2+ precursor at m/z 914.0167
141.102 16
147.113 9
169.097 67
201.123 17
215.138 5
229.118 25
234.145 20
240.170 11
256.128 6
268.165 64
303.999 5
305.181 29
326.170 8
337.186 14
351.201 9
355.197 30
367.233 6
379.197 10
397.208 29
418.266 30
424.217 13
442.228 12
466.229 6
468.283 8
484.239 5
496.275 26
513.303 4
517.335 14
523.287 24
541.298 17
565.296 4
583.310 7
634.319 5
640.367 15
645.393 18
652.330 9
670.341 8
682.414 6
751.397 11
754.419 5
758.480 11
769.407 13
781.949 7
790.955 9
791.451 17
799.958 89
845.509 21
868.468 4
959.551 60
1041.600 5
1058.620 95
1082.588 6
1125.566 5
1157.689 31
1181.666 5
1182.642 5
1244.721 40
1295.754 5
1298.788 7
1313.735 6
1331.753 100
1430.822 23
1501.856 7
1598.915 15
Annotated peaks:
m/z 147.113: y1 +K
m/z 234.145: y2 +S
m/z 305.181: y3 +A
m/z 418.266: y4 +L
m/z 517.335: y5 +V
m/z 645.393: y6 +Q
m/z 758.480: y7 +I
m/z 845.509: y8 +S
m/z 959.551: y9 +N
m/z 1058.620: y10 +V
m/z 1157.689: y11 +V
m/z 1244.721: y12 +S
m/z 1331.753: y13 +S
m/z 1430.822: y14 +V
m/z 1501.856: y15 +A
m/z 1598.915: y16 +P
m/z 799.958: y16 2+
m/z 229.118: b2 +VE
m/z 326.170: b3 +P
m/z 397.208: b4 +A
m/z 496.275: b5 +V
m/z 583.310: b6 +S
m/z 670.341: b7 +S
m/z 769.407: b8 +V
m/z 1182.642: b12
m/z 1041.600: y10-NH3
m/z 1313.735: y13-H2O
m/z 790.955: y16-H2O 2+
m/z 791.451: y16-NH3 2+
m/z 379.197: b4-H2O
m/z 565.296: b6-H2O
m/z 652.330: b7-H2O
m/z 751.397: b8-H2O
m/z 201.123: a2
m/z 468.283: a5
m/z 141.102: int PA-CO
m/z 169.097: int PA
m/z 268.165: int PAV
m/z 355.197: int PAVS
m/z 442.228: int PAVSS
m/z 541.298: int PAVSSV
Top hit: VEPAVSSVVNSIQVLASK, 99%
Modifications: none; Elemental formula: C80H139N21O27; Theoretical neutral mass: 1826.0149 Da; Error: +2.1 ppm; Intensity explained: 85%; From protein: Ribosome binding protein 1 (RRBP1, F1MDC1); Location: 149-166; Order taken from the database: V1-E2

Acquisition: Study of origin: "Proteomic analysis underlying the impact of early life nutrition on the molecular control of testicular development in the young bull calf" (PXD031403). Source organism: Bos taurus. The proteins had been digested by trypsin. How were the spectra acquired? On Q Exactive, using HCD.